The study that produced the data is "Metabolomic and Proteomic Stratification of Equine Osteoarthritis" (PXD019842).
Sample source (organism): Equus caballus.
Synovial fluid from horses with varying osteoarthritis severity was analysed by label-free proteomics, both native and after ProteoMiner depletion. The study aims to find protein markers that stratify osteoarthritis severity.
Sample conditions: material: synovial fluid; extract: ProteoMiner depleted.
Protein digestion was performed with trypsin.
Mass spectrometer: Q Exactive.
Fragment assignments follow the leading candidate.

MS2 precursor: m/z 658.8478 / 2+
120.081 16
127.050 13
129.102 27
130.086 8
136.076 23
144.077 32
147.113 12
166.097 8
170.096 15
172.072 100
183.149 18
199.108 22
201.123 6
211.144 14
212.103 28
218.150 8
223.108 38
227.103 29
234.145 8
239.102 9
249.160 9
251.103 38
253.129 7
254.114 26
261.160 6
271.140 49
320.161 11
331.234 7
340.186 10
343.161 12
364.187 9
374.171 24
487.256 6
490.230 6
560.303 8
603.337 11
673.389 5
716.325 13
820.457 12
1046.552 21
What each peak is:
120.08 F immonium
129.10 y1-H2O
130.09 y1-NH3
144.08 a2
147.11 y1
172.07 b2
199.11 PE-CO internal
201.12 y2-NH3
218.15 y2
227.10 PE internal
253.13 b3-H2O
254.11 b3-NH3
261.16 FL internal
271.14 b3
331.23 y3
343.16 LND internal
374.17 PEF internal
487.26 PEFL internal
490.23 FLND internal
560.30 y5
673.39 y6
716.33 PEFLND internal
820.46 y7
1046.55 y9
Hits:
1) NGVPEFLNDLAK (secure)
Mods: none; Calculated monoisotopic mass: 1315.6772 Da; Precursor mass error: +2.9 ppm; Intensity explained: 64%; Organism: Equus caballus; Order not shown by the fragments: N1-G2, P4-E5, N8-D9